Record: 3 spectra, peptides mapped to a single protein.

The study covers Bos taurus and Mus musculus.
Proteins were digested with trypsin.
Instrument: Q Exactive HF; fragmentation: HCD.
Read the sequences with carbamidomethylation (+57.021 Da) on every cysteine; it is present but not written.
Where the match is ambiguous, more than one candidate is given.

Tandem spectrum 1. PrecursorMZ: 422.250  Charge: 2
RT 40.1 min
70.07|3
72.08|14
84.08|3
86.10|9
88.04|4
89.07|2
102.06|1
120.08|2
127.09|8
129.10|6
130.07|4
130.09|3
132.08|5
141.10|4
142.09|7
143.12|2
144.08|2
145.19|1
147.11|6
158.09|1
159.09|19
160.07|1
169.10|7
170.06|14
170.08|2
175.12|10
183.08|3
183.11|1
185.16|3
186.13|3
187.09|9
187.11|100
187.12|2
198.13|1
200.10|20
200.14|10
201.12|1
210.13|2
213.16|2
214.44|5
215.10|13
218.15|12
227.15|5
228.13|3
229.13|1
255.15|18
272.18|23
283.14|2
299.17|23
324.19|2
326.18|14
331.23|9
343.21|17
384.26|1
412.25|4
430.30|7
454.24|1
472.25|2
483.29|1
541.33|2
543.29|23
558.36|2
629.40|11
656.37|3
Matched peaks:
147.11,y1
218.15,y2
331.23,y3
430.30,y4
558.36,y5
629.40,y6
215.10,b2
129.10,y1-H2O
130.09,y1-NH3
201.12,y2-NH3
541.33,y5-NH3
88.04,a1
187.11,a2
299.17,int VAQ
412.25,int AQVI
72.08,immonium V
84.08,immonium K-NH3
86.10,immonium L/I
Best match: DVAQVIAK
Reliability: confident
Probable co-eluting peptide: WIAEPAR [z=2] - y1 175.12, y3 343.21, y4 472.25, y5 543.29, y6 656.37

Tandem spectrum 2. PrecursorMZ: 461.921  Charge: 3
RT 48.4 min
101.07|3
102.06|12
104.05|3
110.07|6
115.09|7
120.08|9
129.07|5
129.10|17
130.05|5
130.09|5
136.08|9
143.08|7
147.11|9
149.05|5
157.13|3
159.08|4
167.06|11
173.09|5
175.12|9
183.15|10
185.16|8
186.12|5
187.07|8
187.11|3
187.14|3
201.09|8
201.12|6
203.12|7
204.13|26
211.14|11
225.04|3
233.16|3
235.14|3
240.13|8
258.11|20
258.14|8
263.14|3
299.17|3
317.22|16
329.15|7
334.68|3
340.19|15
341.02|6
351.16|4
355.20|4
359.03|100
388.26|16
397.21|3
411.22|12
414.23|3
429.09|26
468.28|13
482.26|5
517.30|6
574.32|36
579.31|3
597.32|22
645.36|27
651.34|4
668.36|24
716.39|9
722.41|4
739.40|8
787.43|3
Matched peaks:
147.11,y1
204.13,y2
317.22,y3
388.26,y4
517.30,y5
574.32,y6
645.36,y7
716.39,y8
787.43,y9
258.14,b2
355.20,b3
468.28,b4
597.32,b5
299.17,b5^2
668.36,b6
334.68,b6^2
739.40,b7
129.10,y1-H2O
130.09,y1-NH3
186.12,y2-H2O
187.11,y2-NH3
240.13,b2-H2O
579.31,b5-H2O
651.34,b6-NH3
397.21,b8-NH3^2
258.11,int AGE
329.15,int AAGE
340.19,int EPL
411.22,int PLEA
482.26,int PLEAA
102.06,immonium E
Best match: KEPLEAAAGEALGK
Reliability: confident

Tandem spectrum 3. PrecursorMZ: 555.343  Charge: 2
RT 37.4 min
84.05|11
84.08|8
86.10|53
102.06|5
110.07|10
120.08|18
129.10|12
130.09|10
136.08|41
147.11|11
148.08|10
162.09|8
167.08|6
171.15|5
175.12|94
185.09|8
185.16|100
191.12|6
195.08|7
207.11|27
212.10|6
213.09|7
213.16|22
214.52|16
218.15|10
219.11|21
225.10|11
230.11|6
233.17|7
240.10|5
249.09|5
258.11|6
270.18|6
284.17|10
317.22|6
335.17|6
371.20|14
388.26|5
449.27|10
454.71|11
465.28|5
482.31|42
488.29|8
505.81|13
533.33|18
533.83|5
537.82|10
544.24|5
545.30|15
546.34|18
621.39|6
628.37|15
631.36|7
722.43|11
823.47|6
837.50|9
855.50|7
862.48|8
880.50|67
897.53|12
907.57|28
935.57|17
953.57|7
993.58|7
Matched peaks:
175.12,y1
482.31,y4
897.53,y8
449.27,y8^2
505.81,y9^2
213.16,b2
270.18,b3
628.37,b6
935.57,b9
465.28,y4-NH3
621.39,y5-NH3
722.43,y6-NH3
823.47,y7-NH3
880.50,y8-NH3
993.58,y9-NH3
185.16,a2
907.57,a9
546.34,precursor-H2O^2
86.10,immonium L/I
Best match: VIGTTRPPLR
Reliability: fairly confident

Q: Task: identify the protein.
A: Retinol dehydrogenase (Rdh8, D3Z6W3, Mus musculus).

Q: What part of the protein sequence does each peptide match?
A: KEPLEAAAGEALGK (45-58), DVAQVIAK (238-245), VIGTTRPPLR (246-255).

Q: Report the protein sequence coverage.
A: 32 of 317 residues (10%).